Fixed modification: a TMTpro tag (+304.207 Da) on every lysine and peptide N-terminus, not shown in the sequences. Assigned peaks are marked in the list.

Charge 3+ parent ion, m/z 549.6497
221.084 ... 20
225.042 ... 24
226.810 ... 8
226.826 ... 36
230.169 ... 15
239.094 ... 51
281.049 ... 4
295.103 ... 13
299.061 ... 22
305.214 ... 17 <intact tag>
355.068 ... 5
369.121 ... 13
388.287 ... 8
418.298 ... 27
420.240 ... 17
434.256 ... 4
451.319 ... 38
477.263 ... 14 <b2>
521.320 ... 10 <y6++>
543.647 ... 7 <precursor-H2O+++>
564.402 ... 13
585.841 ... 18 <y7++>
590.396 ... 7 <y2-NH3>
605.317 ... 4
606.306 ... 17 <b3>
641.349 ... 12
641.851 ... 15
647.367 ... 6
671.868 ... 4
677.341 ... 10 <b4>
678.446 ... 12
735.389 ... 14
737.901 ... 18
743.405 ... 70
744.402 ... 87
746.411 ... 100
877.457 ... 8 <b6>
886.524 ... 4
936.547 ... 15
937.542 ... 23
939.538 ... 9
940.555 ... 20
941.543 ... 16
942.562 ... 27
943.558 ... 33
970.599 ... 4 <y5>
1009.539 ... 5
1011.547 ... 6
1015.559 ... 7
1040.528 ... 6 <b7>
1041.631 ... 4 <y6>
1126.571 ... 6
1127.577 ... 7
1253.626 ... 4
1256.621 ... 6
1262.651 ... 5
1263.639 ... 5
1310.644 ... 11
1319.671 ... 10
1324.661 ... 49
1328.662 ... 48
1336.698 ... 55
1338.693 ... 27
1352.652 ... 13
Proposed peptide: GDEATVYKR
Conf.: 90%
Modifications: only the fixed ones
Precursor mass error: -0.7 ppm
Intensity explained: 10%
Bond coverage: 5 of 8
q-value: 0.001
Measured neutral mass: 1645.927 Da
Stretches of unproven order: G1-D2, T5-V6, K8-R9

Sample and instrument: The digestion used trypsin. Analysis was carried out on Orbitrap Fusion Lumos.